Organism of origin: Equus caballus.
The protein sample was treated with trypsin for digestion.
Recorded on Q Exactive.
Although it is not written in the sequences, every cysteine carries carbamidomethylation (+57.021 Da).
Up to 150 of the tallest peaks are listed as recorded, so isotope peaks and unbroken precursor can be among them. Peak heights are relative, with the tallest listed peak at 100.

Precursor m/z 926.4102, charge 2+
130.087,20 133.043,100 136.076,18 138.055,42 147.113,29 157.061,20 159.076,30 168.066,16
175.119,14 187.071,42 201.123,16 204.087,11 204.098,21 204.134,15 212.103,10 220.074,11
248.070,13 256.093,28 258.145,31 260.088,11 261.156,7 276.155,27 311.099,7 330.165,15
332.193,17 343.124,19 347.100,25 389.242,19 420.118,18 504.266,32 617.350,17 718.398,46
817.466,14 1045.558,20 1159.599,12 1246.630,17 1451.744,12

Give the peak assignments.
130.087 = y1-NH3 | 133.043 = immonium C(cam) | 147.113 = y1 | 159.076 = a2 | 187.071 = b2 | 201.123 = int. VT | 212.103 = int. GGP | 220.074 = int. CS-CO | 248.070 = int. CS | 258.145 = y2-H2O | 260.088 = int. SGD | 276.155 = y2 | 330.165 = int. TLD | 347.100 = b3 | 389.242 = y3 | 420.118 = int. CSGD | 504.266 = y4 | 617.350 = y5 | 718.398 = y6 | 817.466 = y7 | 1045.558 = y9 | 1159.599 = y11 | 1246.630 = y12

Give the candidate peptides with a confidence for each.
DACSGDSGGPMVTLDIEK (99%)

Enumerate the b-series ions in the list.
b2 and b3.

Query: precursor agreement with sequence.
Theory gives m/z 926.4086; the error is then +1.7 ppm.

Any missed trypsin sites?
No.

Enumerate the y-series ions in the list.
y1, y2, y3, y4, y5, y6, y7, y9, y11 and y12.